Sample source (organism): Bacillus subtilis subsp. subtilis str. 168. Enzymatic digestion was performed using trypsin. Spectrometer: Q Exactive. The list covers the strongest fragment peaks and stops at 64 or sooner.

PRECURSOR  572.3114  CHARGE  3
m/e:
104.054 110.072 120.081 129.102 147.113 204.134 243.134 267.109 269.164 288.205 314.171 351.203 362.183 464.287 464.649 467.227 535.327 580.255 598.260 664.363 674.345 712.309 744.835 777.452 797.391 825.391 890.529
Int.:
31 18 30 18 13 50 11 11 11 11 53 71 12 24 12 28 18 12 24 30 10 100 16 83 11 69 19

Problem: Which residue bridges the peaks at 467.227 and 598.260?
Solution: The spacing of 131.033 matches methionine (M), whose residue mass is 131.040.

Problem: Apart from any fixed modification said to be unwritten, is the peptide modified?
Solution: None.

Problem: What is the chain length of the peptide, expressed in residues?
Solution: Residue count: 15.

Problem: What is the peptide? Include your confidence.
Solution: HELSMNLLLEALFGK - firm, 99%

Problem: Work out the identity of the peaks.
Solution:
* 104.054 = M immonium
* 110.072 = H immonium
* 120.081 = F immonium
* 129.102 = y1-H2O
* 147.113 = y1
* 204.134 = y2
* 243.134 = int. EL
* 267.109 = b2
* 314.171 = int. LEA
* 351.203 = y3
* 362.183 = b3-H2O
* 464.287 = y4
* 467.227 = b4
* 535.327 = y5
* 580.255 = b5-H2O
* 598.260 = b5
* 664.363 = y6
* 674.345 = b12-NH3^2+
* 712.309 = b6
* 777.452 = y7
* 825.391 = b7
* 890.529 = y8

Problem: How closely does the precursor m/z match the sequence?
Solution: Calculated m/z 572.3114 implies an error of 0.0 ppm.